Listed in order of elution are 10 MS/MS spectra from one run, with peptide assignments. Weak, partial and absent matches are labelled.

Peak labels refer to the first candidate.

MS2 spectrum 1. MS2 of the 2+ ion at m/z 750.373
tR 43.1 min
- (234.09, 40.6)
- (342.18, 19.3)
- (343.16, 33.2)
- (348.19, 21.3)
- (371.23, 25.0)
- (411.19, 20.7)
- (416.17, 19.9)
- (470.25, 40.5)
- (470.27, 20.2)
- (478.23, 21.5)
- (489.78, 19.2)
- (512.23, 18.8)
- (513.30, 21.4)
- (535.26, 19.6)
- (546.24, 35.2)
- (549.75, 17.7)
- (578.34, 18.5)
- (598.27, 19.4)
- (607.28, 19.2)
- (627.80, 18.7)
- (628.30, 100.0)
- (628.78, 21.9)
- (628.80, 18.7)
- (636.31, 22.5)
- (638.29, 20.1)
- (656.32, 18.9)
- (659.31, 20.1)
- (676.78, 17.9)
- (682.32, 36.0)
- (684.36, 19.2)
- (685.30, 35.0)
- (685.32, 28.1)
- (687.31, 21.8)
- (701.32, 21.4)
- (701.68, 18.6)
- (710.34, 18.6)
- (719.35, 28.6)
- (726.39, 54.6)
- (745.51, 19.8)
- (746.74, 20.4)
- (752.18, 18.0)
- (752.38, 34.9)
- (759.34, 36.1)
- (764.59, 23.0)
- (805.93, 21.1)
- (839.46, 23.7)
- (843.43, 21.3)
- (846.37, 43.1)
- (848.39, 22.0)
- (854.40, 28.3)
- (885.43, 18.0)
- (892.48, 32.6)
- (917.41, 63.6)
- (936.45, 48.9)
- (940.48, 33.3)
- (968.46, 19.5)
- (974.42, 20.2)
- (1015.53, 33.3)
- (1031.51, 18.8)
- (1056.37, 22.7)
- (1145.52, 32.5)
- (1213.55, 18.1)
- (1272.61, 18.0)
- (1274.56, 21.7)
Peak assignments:
- y4, 478.23
- y7, 759.34
- y8, 846.37
- y9, 917.41
- y11, 1145.52
- b4, 470.27
- y6-NH3, 685.30
- y12-NH3^2+, 628.78
- y13-NH3^2+, 685.32
Top hit: ILQDIASGSHPFSQ
Match probability: 0.85
Bond coverage: 6 of 13 | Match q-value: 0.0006 | Cleavage: one end was not made by the enzyme | Order not fixed by the main ion series: I1-Q3, G8-H10, P11-Q14

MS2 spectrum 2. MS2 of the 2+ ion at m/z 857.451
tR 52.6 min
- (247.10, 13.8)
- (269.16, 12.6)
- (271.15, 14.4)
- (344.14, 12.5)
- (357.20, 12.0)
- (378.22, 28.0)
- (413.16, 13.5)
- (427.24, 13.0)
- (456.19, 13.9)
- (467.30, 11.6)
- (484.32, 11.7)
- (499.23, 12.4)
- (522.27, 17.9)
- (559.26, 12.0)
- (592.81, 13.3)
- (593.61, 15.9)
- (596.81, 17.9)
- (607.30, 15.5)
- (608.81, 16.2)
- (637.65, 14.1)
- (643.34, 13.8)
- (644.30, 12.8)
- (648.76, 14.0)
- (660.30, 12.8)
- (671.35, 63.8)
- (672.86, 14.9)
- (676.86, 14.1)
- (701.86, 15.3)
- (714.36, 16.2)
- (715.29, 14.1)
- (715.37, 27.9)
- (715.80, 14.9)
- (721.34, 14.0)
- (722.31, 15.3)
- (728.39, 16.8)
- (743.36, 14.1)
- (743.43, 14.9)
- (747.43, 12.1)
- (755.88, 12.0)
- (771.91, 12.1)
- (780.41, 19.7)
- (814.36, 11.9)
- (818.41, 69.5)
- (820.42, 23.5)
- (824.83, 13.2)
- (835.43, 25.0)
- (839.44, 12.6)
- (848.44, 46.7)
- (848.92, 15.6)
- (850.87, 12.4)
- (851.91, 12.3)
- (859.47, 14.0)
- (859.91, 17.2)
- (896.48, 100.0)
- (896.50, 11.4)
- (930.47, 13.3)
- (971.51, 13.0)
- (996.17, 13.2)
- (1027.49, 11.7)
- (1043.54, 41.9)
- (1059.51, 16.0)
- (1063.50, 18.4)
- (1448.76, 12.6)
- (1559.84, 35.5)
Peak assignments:
- y2, 269.16
- y8, 896.48
- b6, 671.35
- b7, 818.41
- b9, 1043.54
- b9^2+, 522.27
- b12^2+, 672.86
- b11-H2O^2+, 607.30
- b13-H2O^2+, 714.36
- p-H2O^2+, 848.44
- p-NH3^2+, 848.92
Top hit: RDTANLFPQTSLTLH
Match probability: 0.35

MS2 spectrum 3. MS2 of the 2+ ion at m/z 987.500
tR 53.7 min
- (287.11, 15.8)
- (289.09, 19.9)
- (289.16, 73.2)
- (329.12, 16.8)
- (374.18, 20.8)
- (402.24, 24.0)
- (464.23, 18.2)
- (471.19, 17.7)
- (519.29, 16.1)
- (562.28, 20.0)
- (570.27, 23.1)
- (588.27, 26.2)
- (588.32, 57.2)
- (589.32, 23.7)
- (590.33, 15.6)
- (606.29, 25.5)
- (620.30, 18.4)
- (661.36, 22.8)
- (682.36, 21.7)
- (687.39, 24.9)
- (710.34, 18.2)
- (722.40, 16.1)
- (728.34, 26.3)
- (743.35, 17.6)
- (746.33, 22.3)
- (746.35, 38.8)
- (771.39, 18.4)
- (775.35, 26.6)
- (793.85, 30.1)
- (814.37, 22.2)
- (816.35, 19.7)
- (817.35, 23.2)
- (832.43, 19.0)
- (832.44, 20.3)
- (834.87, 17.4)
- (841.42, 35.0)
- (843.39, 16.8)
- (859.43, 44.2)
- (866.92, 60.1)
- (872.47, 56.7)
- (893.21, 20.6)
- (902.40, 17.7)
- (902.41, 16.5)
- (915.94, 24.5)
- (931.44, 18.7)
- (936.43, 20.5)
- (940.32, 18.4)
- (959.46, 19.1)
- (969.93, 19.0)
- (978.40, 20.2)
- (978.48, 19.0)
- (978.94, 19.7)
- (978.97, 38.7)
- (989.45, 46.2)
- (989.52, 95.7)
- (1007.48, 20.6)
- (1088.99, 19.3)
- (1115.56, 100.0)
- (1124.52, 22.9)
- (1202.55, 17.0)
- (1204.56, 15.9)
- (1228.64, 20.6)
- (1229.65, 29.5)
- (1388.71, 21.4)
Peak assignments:
- y3, 289.16
- y4, 402.24
- y5, 588.32
- y6, 687.39
- y8, 872.47
- y10, 1115.56
- y11, 1228.64
- y16^2+, 866.92
- b5, 588.27
- b7, 746.35
- b8, 859.43
- b4-H2O, 471.19
- b5-H2O, 570.27
- b7-H2O, 728.34
- b8-H2O, 841.42
- a3, 374.18
- p-H2O^2+, 978.48
- p-NH3^2+, 978.97
- int. QC(+57.02), 289.09
Top hit: IQC(+57.02)SVSALN(+0.98)QGQVWIGGR
Match probability: 0.60
Runners-up: IQC(+57.02)SVSALNQ(+0.98)GQVWIGGR (prob. 0.40)
The peaks do not settle the modification site.

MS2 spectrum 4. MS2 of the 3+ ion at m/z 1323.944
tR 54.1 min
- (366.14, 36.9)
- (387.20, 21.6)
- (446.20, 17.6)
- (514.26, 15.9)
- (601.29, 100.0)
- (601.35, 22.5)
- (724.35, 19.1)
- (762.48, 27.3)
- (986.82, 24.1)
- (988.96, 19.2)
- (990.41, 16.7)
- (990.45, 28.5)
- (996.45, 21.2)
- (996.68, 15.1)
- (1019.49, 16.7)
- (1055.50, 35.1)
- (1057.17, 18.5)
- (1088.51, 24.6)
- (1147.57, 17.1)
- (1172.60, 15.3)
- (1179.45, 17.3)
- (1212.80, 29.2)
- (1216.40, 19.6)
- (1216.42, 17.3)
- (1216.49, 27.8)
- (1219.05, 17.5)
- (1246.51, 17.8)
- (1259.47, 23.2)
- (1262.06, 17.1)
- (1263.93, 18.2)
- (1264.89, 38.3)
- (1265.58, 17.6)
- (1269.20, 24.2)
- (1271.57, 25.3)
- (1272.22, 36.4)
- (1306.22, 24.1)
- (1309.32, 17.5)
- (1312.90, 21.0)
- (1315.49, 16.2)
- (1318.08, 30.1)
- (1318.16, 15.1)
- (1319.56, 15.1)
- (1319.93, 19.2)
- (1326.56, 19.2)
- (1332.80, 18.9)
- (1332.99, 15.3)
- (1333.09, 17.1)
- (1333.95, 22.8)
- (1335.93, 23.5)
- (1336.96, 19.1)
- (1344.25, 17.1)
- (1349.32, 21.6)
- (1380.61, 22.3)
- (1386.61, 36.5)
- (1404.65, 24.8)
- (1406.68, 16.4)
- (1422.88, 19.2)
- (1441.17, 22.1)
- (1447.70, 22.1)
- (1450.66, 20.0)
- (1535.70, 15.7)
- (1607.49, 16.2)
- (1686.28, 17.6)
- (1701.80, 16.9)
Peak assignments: no ion series assigned
Top hit: no reliable match

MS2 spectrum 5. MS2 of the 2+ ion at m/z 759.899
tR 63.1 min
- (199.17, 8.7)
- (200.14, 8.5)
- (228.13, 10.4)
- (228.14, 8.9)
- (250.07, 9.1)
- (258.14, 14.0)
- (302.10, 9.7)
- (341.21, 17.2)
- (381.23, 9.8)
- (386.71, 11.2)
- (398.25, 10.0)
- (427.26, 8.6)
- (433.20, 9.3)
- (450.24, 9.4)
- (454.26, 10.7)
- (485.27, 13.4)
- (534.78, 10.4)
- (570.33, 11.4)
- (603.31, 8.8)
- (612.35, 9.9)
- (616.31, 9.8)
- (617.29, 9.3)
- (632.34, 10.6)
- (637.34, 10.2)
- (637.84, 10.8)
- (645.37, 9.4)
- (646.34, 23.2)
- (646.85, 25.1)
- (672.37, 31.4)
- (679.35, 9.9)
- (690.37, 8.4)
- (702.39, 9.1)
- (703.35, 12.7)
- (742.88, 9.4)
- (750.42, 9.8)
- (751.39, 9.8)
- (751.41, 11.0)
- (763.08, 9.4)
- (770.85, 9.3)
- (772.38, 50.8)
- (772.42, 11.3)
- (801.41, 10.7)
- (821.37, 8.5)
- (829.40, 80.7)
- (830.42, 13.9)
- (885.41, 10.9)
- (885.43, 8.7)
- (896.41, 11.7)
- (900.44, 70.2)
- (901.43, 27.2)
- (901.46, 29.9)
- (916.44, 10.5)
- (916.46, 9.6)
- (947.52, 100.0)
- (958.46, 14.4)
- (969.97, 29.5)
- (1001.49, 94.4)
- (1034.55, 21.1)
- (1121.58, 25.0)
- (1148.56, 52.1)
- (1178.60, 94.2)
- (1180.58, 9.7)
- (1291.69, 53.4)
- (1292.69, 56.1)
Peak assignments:
- y7, 751.41
- y9, 947.52
- y10, 1034.55
- y11, 1121.58
- y12, 1178.60
- y13, 1291.69
- y13^2+, 646.34
- b2, 228.13
- b3, 341.21
- b4, 398.25
- b5, 485.27
- y13-H2O^2+, 637.34
- y13-NH3^2+, 637.84
- b8-H2O, 750.42
- a2, 200.14
- int. IGS, 258.14
- y13^2+ iso1, 646.85
- y13 iso1, 1292.69
Top hit: NIIGSSPVADFSAIK
Match probability: 0.70

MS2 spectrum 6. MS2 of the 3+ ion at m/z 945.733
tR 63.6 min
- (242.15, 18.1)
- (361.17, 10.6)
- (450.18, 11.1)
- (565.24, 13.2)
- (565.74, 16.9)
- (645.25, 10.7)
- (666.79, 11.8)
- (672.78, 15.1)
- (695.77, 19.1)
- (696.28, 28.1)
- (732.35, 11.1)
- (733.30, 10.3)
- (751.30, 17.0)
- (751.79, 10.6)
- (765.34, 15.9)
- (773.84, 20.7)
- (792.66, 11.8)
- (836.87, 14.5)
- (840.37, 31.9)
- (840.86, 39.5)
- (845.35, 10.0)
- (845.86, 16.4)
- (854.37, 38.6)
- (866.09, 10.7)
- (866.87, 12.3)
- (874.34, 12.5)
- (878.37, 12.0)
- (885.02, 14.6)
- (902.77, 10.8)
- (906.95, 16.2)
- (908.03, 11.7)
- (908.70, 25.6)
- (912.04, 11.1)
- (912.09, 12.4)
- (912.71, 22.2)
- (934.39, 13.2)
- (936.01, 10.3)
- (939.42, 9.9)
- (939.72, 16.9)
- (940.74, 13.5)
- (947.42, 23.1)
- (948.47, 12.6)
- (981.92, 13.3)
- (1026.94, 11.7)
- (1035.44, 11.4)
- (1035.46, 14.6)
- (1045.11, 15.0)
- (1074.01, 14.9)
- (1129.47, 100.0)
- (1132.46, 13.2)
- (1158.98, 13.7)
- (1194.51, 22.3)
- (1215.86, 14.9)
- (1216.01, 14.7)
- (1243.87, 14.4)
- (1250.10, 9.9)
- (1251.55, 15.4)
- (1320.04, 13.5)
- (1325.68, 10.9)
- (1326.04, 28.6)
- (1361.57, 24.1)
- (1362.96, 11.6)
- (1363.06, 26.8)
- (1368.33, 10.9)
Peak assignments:
- y3, 450.18
- y6, 874.34
- y9, 1129.47
- y9^2+, 565.24
- y10^2+, 645.25
- y11^2+, 695.77
- y17^2+, 1035.46
- y20^2+, 1216.01
- y22^2+, 1326.04
- y23^2+, 1361.57
- b3, 242.15
- b14^2+, 773.84
- y12-NH3^2+, 751.30
- y17-NH3^2+, 1026.94
- b14-NH3^2+, 765.34
- b15-NH3^2+, 845.35
- p-H2O^3+, 939.72
- y9^2+ iso1, 565.74
- y11^2+ iso1, 696.28
Top hit: IAGYDDMGPHIFQTC(+57.02)PSANYFDC(+57.02)R
Match probability: 0.90
Bond coverage: 10 of 23 | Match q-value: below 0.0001 | Cleavage: one end was not made by the enzyme | Order not fixed by the main ion series: D5-M7, G8-Q13, P16-A18, N19-F21, D22-R24

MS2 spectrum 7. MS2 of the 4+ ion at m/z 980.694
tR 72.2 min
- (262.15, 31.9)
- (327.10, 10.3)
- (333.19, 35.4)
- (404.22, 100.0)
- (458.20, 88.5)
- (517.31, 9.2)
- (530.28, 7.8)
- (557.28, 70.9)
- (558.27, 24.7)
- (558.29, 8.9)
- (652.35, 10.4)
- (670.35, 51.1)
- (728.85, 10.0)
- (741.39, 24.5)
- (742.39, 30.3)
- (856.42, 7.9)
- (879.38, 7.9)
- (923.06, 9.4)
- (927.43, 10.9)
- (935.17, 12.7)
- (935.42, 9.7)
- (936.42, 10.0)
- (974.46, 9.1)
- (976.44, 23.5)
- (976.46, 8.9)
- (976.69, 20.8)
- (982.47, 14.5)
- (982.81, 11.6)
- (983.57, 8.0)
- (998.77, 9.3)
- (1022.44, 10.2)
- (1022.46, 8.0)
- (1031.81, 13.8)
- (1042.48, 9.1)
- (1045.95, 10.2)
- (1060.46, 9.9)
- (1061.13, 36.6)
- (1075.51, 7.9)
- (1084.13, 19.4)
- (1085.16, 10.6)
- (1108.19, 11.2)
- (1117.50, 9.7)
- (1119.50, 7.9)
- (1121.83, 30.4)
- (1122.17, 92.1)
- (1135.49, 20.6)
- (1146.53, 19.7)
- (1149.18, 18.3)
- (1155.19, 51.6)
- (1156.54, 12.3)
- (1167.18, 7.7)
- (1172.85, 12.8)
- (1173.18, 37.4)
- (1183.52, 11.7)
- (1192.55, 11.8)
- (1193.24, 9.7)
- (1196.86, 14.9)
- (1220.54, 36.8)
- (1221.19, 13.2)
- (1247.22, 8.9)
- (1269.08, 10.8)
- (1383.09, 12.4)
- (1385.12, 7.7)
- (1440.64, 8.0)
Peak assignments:
- y2, 262.15
- y3, 333.19
- y4, 404.22
- y5, 517.31
- y20^2+, 1183.52
- y24^2+, 1383.09
- y28^3+, 1060.46
- y29^3+, 1084.13
- y30^3+, 1121.83
- y32^3+, 1192.55
- b4, 458.20
- b5, 557.28
- b6, 670.35
- b7, 741.39
- b8, 856.42
- b10, 1042.48
- b31^3+, 1172.85
- b6-H2O, 652.35
- p-NH3^4+, 976.44
- p-NH3^4+ iso1, 976.69
- y30^3+ iso1, 1122.17
- b31^3+ iso1, 1173.18
Top hit: SPC(+57.02)IVLADADLDNAVEFAHHGVFYHQGQC(+47.98)C(+57.02)IAASR
Match probability: 0.30

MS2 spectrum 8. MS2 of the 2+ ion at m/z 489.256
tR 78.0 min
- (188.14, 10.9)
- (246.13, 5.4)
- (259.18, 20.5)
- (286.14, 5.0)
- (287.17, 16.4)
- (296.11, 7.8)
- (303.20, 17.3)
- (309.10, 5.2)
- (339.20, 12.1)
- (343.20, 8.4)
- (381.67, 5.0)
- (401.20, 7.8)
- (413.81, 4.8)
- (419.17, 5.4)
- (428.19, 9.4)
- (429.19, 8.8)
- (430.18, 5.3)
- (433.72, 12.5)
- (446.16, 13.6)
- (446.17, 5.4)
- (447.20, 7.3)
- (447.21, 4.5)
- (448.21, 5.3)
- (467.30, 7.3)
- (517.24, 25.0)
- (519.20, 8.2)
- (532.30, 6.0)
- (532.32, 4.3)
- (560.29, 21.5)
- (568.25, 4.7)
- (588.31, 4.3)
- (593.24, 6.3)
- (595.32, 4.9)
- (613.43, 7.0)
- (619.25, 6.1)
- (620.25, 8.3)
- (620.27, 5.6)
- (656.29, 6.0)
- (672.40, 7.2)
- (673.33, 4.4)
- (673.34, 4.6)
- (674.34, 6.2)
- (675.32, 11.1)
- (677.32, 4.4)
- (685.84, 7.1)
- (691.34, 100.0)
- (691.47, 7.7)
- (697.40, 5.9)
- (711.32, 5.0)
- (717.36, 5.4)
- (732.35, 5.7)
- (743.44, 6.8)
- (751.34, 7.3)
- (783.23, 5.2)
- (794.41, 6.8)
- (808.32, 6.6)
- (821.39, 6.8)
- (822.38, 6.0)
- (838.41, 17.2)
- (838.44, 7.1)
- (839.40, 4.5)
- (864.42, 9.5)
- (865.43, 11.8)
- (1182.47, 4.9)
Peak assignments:
- y3, 303.20
- y6, 691.34
- y7, 838.41
- b2, 287.17
- b3, 447.21
- b4, 560.29
- b5, 675.32
- b6, 732.35
- y4-NH3, 401.20
- y6-H2O, 673.33
- y7-NH3, 821.39
- b3-H2O, 429.19
- a2, 259.18
- int. LDG, 286.14
- int. C(+57.02)LDG, 446.17
Top hit: (+26.02)-IFC(+57.02)LDGVK
Match probability: 0.80

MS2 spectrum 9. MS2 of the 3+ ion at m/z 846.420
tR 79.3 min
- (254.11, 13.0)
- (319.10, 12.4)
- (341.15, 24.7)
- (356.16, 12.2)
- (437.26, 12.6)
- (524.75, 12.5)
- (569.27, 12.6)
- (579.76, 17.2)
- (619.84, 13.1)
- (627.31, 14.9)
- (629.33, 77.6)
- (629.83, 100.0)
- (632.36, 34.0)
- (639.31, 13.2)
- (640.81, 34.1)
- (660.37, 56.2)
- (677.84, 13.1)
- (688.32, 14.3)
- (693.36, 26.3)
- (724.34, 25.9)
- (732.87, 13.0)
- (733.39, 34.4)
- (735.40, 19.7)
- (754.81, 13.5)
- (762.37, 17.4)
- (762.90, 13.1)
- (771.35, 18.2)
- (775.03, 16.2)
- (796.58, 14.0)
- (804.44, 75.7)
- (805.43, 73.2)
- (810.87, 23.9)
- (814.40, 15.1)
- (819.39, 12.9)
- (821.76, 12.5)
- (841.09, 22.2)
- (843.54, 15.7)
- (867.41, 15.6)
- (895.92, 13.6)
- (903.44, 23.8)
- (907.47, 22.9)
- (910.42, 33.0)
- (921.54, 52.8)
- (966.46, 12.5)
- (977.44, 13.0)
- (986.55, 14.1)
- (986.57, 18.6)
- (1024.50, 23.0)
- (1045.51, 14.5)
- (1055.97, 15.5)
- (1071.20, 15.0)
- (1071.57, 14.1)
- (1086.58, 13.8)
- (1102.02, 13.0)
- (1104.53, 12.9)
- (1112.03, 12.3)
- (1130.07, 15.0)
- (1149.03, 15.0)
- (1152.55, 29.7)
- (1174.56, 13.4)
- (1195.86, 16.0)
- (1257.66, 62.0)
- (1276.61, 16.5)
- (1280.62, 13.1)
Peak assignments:
- y5, 632.36
- y6, 733.39
- y7, 804.44
- y11, 1257.66
- y11^2+, 629.33
- y12^2+, 693.36
- y15^2+, 907.47
- b6, 724.34
- b7, 910.42
- b9, 1152.55
- b10, 1280.62
- b10^2+, 640.81
- b13^2+, 810.87
- b14^2+, 867.41
- y14-H2O^2+, 805.43
- int. PEN, 341.15
- y11^2+ iso1, 629.83
Top hit: NIDHMLWLEQPENIATC(+57.02)IALR
Match probability: 0.90
Bond coverage: 8 of 20 | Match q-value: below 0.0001 | Order not fixed by the main ion series: N1-L6, L8-E9, P11-N13, C17-R21

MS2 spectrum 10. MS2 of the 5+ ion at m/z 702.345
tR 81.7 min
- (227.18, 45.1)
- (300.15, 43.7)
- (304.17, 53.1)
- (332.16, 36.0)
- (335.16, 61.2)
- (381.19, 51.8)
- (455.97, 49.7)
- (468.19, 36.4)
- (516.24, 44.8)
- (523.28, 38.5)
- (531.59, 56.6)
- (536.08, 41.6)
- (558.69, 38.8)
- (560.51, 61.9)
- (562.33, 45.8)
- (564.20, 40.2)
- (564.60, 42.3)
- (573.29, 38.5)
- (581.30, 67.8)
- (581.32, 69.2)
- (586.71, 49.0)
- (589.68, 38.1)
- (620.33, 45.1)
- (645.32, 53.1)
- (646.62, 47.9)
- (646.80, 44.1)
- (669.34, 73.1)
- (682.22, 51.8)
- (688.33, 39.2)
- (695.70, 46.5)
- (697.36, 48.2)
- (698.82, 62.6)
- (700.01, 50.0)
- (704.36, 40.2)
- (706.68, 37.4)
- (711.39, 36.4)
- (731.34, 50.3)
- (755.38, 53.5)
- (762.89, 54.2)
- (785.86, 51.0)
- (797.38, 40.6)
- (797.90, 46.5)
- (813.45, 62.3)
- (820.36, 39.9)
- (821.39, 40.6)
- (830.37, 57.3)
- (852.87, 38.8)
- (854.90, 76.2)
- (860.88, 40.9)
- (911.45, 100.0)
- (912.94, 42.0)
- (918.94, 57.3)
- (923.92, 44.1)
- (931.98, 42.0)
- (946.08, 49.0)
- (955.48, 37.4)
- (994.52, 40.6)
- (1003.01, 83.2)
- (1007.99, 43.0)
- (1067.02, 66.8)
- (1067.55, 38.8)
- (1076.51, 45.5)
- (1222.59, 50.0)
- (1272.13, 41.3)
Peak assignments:
- y4, 562.33
- y13^3+, 531.59
- y16^3+, 645.32
- y17^2+, 1003.01
- y18^2+, 1067.02
- b3, 332.16
- b10, 1076.51
- y12-H2O^2+, 731.34
- y22-H2O^2+, 1272.13
- b7-CH4SO, 697.36
- b8-H2O, 830.37
- a3, 304.17
Top hit: M(+15.99)ALIQMGSVEEAVQALIDLHNHDLGEN(+0.98)HHLR
Match probability: 0.35
Runners-up: M(+15.99)ALIQMGSVEEAVQALIDLHN(+0.98)HDLGENHHLR (prob. 0.15); MALIQM(+15.99)GSVEEAVQALIDLHNHDLGEN(+0.98)HHLR (prob. 0.05)
The peaks do not settle the modification site.

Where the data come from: Species of origin: Homo sapiens. Sample conditions: material: esophagogastric junction tissue. Enzyme used for proteolysis: trypsin. Note that the instrument was autoflex.